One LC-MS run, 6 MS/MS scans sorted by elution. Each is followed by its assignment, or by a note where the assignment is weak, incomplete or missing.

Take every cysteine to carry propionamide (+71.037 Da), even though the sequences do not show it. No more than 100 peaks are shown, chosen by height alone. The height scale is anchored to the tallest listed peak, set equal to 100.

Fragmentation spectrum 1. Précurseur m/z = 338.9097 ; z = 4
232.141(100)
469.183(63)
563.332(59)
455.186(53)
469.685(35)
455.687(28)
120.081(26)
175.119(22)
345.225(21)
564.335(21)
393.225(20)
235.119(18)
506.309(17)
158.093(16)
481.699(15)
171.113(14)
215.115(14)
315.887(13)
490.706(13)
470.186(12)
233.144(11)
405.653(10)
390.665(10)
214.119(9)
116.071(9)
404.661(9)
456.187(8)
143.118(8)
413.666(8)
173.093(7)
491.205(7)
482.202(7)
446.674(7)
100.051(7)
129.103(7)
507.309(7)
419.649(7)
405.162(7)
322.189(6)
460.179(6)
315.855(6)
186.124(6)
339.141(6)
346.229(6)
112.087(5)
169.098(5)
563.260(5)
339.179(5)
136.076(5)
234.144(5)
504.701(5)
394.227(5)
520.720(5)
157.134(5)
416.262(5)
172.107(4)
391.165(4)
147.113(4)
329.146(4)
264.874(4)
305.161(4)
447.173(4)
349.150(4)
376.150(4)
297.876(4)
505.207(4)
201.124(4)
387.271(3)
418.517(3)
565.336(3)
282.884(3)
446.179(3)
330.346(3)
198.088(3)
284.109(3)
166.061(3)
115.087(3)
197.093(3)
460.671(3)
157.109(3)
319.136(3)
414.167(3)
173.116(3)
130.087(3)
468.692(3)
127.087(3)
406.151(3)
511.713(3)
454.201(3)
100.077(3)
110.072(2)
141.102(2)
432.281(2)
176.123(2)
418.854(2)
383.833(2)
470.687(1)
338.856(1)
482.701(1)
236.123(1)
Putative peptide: VNVDEVGGEALGR + a calcium ion in place of two protons (+37.947 Da) (site open)
Posterior probability: 90%
Precursor neutral mass: 1351.610 Da
Labelled peaks:
232.14,y2
175.12,y1
345.23,y3
158.09,y1-NH3
215.12,y2-NH3
233.14,y2 M+1
214.12,b2
186.12,a2
346.23,y3 M+1
112.09,R-NH3 immonium
520.72,y10^2
416.26,y4
329.15,internal-NVD
197.09,b2-NH3
157.11,y1-H2O
173.12,y3^2
511.71,y10-H2O^2
454.20,y9-H2O^2
176.12,y1 M+1

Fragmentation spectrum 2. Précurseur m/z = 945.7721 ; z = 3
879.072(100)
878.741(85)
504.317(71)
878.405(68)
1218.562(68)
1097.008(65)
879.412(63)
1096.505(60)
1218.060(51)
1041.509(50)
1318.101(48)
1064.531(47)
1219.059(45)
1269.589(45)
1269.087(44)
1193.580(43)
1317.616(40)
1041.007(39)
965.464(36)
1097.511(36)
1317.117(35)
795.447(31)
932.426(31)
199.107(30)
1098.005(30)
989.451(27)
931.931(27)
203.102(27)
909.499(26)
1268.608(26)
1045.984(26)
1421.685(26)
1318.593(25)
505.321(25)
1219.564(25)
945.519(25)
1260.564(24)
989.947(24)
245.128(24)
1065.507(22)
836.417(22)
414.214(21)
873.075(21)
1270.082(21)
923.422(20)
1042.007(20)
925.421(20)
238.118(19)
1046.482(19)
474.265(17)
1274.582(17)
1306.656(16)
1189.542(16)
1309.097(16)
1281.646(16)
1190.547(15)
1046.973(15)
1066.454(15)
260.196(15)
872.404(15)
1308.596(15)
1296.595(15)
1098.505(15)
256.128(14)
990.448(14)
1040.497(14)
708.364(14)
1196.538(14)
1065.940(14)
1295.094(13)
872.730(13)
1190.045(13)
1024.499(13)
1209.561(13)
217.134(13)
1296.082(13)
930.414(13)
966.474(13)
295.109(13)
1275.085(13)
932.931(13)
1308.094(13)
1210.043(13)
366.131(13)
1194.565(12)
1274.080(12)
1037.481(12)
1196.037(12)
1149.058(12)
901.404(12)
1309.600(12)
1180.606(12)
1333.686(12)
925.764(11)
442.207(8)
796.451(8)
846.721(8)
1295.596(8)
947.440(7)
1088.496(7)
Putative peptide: TTPTGWTLDQCIQTGVDNPGHPFIK with a calcium ion in place of two protons (+37.947 Da); the site is not settled
Posterior probability: 90%
Precursor neutral mass: 2834.294 Da
Labelled peaks:
879.07,y23^3 M+2
878.74,y23^3 M+1
504.32,y4
878.41,y23^3
1218.56,y21^2 M+1
1097.01,y19^2 M+1
879.41,y23^3 M+3
1096.51,y19^2
1218.06,y21^2
1219.06,y21^2 M+2
1317.62,y23^2 M+1
1097.51,y19^2 M+2
1317.12,y23^2
795.45,y7
1098.01,y19^2 M+3
989.45,y17^2
203.10,b2
909.50,y8
1045.98,y18^2
505.32,y4 M+1
1219.56,y21^2 M+3
989.95,y17^2 M+1
238.12,internal-PTG-H2O
1046.48,y18^2 M+1
1189.54,y20^2
1309.10,y23-H2O^2 M+2
1281.65,y12
1190.55,y20^2 M+2
260.20,y2
1308.60,y23-H2O^2 M+1
256.13,internal-PTG
990.45,y17^2 M+2
1190.05,y20^2 M+1
1209.56,y21-NH3^2
1308.09,y23-H2O^2
1037.48,y18-NH3^2
1309.60,y23-H2O^2 M+3
1180.61,y11
442.21,internal-PTGW
796.45,y7 M+1

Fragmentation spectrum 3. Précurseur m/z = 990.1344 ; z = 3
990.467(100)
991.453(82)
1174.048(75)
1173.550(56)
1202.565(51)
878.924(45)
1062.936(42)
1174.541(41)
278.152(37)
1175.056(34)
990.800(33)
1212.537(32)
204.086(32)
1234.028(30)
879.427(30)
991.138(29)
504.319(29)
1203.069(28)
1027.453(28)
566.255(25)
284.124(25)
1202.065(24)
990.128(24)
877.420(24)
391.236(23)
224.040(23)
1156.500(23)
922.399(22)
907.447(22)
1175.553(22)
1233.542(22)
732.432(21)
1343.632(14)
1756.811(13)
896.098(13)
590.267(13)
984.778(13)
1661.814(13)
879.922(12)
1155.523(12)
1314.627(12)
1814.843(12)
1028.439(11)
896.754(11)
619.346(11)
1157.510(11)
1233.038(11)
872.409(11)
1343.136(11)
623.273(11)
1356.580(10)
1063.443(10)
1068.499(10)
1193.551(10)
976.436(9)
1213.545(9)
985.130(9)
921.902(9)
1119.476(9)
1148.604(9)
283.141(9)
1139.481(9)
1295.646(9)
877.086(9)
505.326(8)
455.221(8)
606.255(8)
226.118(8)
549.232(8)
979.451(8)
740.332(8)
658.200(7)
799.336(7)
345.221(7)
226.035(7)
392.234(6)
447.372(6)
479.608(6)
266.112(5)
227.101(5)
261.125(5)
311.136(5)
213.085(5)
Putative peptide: GPEGPQGPP[Oxidation]GHQGPP[Oxidation]GPDECEILDIIMK
Posterior probability: 65%
Other candidates: something unlisted, probability 35%
Precursor neutral mass: 2967.381 Da
Labelled peaks:
1174.05,y21^2 M+1
1173.55,y21^2
1202.57,y22^2 M+1
878.92,y15^2
1174.54,y21^2 M+2
278.15,y2
1212.54,b13
879.43,y15^2 M+1
504.32,y4
1203.07,y22^2 M+2
1027.45,b11
566.26,b6
284.12,b3
1202.07,y22^2
990.13,precursor^3
391.24,y3
907.45,y16^2
1233.54,b24^2 M+1
732.43,y6
1343.63,y25^2 M+1
590.27,internal-PP[Oxidation]GHQG
879.92,y15^2 M+2
1155.52,b12
1314.63,y24^2
619.35,y5
1233.04,b24^2
1343.14,y25^2
623.27,b7
1068.50,y19^2
1193.55,y22-NH3^2
1213.55,b13 M+1
1148.60,y9
283.14,internal-GPQ
505.33,y4 M+1
606.26,b7-NH3
226.12,internal-PQ
549.23,b6-NH3
740.33,b16^2
266.11,b3-H2O
227.10,internal-PE
261.13,y2-NH3
213.09,internal-PD

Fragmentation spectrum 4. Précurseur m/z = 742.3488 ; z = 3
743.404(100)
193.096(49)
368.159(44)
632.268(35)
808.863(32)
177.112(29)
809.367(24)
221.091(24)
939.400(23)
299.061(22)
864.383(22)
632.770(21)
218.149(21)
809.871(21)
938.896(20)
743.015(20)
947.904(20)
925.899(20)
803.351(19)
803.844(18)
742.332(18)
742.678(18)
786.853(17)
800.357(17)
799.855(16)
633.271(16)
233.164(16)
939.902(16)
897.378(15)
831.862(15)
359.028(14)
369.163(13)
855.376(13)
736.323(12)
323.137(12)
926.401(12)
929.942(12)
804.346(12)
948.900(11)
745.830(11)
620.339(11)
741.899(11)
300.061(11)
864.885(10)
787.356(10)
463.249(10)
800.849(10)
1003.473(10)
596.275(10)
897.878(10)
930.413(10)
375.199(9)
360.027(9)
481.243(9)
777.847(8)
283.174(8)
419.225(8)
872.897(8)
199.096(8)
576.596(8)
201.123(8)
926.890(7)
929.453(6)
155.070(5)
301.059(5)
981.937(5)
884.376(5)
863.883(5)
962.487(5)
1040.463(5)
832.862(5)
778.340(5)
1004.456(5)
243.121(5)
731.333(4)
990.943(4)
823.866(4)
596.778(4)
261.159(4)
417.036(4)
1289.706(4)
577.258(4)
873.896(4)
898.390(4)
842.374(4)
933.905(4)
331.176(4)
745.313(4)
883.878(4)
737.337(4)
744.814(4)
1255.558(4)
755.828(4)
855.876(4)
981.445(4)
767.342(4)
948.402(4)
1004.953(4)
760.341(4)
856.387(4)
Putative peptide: GYFIQPTVFGDVQDGMTIAK with a potassium ion in place of a proton (+37.956 Da) (unlocalised)
Posterior probability: 40%
Other candidates: something unlisted, probability 60%
Precursor neutral mass: 2224.025 Da
Labelled peaks:
193.10,a2
368.16,b3
808.86,y15^2
809.37,y15^2 M+1
221.09,b2
864.38,y16-NH3^2
218.15,y2
809.87,y15^2 M+2
800.36,y15-NH3^2
799.86,y15-H2O^2
369.16,b3 M+1
620.34,y6
864.89,y16-NH3^2 M+1
481.24,b4
872.90,y16^2
201.12,y2-NH3
929.45,y17^2
863.88,y16-H2O^2
962.49,y9
760.34,y14^2

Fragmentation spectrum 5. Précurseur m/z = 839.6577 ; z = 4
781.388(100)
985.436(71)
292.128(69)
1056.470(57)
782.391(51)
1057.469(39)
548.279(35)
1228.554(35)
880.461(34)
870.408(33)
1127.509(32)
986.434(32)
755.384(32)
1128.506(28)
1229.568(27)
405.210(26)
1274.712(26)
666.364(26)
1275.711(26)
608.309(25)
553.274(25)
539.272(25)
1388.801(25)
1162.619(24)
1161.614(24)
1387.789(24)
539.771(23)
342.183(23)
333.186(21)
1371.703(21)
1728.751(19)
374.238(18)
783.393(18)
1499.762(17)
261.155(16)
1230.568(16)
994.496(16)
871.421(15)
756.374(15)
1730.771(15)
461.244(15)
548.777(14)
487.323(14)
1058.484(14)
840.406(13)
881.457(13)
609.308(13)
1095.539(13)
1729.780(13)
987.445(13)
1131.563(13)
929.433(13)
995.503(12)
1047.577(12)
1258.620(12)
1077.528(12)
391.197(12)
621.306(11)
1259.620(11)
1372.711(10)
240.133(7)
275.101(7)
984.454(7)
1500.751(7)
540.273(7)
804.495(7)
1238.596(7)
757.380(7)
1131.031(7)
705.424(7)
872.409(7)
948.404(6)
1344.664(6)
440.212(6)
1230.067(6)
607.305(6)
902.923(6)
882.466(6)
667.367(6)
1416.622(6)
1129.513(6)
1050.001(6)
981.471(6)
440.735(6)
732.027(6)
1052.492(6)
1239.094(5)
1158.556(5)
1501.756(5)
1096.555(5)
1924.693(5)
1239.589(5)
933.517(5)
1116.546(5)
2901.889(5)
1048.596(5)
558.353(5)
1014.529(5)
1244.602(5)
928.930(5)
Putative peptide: M[Oxidation]VIPGGID[Dehydrated]VNTYLQKPSQGMTAADDFFQGTR
Posterior probability: 25%
Other candidates: something unlisted, probability 75%
Precursor neutral mass: 3354.602 Da
Labelled peaks:
781.39,b8
985.44,y8
1056.47,y9
782.39,b8 M+1
1057.47,y9 M+1
1228.55,y11
880.46,b9
870.41,y7
1127.51,y10
986.43,y8 M+1
755.38,y6
1128.51,y10 M+1
405.21,internal-YLQ
666.36,b7-H2O
608.31,y5
553.27,b6-H2O
342.18,b3-H2O
333.19,y3
1371.70,b13
1728.75,y16
783.39,b8 M+2
1499.76,b14
994.50,b10
461.24,y4
609.31,y5 M+1
1095.54,b11
987.45,y8 M+2
995.50,b10 M+1
1258.62,b12
1077.53,b11-H2O
1259.62,b12 M+1
1372.71,b13 M+1
984.45,y18-NH3^2
1238.60,y22^2
1131.03,y20^2
667.37,b7-H2O M+1
1416.62,y13
1129.51,y10 M+2
1239.09,y22^2 M+1
1239.59,y22^2 M+2
928.93,y17^2

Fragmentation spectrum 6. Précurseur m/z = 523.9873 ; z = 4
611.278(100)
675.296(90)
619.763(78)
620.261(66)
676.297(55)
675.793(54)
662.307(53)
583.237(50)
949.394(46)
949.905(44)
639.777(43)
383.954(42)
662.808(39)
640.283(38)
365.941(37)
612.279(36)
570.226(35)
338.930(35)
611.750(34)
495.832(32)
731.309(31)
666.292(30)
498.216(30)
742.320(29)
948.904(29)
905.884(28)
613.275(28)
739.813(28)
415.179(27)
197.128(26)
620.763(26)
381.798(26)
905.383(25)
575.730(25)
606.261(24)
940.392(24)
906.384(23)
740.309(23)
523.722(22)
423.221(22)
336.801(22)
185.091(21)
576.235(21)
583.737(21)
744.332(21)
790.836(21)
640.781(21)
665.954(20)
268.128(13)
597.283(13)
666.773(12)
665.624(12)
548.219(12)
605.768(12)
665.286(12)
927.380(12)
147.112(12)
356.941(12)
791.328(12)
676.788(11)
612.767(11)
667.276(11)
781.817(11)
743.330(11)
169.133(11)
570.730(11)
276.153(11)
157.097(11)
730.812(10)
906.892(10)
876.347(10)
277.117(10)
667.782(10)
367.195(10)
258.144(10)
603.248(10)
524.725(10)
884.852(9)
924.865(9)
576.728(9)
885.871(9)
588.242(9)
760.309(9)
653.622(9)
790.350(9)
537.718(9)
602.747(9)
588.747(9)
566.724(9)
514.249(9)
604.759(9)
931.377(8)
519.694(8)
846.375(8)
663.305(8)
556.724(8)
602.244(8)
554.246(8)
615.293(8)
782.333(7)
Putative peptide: no reliable match
Precursor neutral mass: 2091.920 Da

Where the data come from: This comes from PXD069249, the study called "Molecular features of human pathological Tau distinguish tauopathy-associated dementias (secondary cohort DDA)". This sample is of Homo sapiens origin. Digestion of the proteins employed trypsin. For these measurements the instrument was Q Exactive HF and fragmentation was done by HCD.